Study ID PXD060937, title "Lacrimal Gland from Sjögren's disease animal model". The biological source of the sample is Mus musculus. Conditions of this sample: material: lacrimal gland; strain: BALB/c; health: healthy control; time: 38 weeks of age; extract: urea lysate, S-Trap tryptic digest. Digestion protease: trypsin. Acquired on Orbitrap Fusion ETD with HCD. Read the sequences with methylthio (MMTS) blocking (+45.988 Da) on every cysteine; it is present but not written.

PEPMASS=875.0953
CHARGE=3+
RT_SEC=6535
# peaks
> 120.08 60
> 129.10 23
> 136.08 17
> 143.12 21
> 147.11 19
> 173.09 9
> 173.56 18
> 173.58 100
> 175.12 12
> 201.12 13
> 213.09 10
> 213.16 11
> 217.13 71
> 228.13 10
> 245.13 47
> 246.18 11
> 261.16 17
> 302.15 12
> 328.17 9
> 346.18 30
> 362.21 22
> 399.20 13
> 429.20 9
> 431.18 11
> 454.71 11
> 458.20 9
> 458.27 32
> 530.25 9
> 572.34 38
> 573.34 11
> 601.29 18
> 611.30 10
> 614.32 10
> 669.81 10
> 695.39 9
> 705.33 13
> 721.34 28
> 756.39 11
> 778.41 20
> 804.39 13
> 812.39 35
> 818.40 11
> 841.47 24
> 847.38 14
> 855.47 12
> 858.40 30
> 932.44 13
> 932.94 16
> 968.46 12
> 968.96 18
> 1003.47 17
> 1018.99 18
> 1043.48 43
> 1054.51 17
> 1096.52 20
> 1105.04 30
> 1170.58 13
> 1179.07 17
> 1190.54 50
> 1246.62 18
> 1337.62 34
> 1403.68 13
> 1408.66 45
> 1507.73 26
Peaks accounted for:
120.08: immonium F
129.10: y1-H2O
143.12: a2
147.11: y1
173.09: y4-NH3(2+)
217.13: int PF-CO
245.13: int PF
261.16: y3
328.17: int PFT-H2O
346.18: int PFT
362.21: y4
429.20: int AEEV
431.18: int TAEE
458.27: y5-NH3
572.34: y6
721.34: y7
858.40: y8
932.94: y17(2+)
968.46: y18(2+)
968.96: y18(2+) isotope
1018.99: y19(2+)
1043.48: y10
1054.51: y20(2+)
1096.52: y21-NH3(2+)
1105.04: y21(2+)
1190.54: y11
1337.62: y12
1408.66: y13
1507.73: y14
Ranking:
* GLPFTATAEEVVAFFGQHCPITGGK | almost certain, 99%
Mass error: +1.1 ppm
Bonds covered: 16 of 24
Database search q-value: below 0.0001
From protein: Epithelial splicing regulatory protein 1 (Esrp1, Q3US41)
Residues: 331-355
Neutral mass: 2622.264 Da
Order taken from the database: G1-F4, E9-V11, G16-Q17, P20-I21